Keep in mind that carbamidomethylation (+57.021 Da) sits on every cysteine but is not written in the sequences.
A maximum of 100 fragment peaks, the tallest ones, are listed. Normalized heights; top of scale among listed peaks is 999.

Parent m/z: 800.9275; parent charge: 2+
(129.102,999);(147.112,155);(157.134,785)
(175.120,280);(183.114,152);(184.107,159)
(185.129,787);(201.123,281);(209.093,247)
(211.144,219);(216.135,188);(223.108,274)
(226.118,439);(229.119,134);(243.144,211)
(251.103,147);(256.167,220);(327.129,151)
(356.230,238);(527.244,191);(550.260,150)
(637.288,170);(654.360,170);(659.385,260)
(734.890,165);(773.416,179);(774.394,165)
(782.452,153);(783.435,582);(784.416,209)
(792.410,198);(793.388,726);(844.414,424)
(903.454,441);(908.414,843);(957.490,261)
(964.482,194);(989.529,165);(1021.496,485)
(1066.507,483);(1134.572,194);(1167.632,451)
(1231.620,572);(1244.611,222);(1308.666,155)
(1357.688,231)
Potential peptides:
1. AIANPLLDGVSM[Oxidation]QGAK, high, 90%
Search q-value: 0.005
Annotated peaks:
  147.112 y1 +K
  550.260 y5
  637.288 y6 +S
  793.388 y8 +GV
  908.414 y9 +D
  1021.496 y10 +L
  1134.572 y11 +L
  1231.620 y12 +P
  185.129 b2 +AI
  256.167 b3 +A
  129.102 y1-H2O
  201.123 y2-NH3
  844.414 y9-CH4SO
  1167.632 y12-CH4SO
  1308.666 b13-H2O
  157.134 a2
  792.410 precursor-NH3++

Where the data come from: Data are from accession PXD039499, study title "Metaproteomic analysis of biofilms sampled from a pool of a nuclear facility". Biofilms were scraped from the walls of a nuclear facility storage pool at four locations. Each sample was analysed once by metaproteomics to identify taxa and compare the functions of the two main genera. Sample details: organism: biofilm bacterial community (Sphingomonas, Caulobacter, Acidovorax); material: biofilm scraped from pool wall; setting: storage pool for radioactive materials in a nuclear facility. Digestion was done with trypsin. For these measurements the instrument was Q Exactive HF.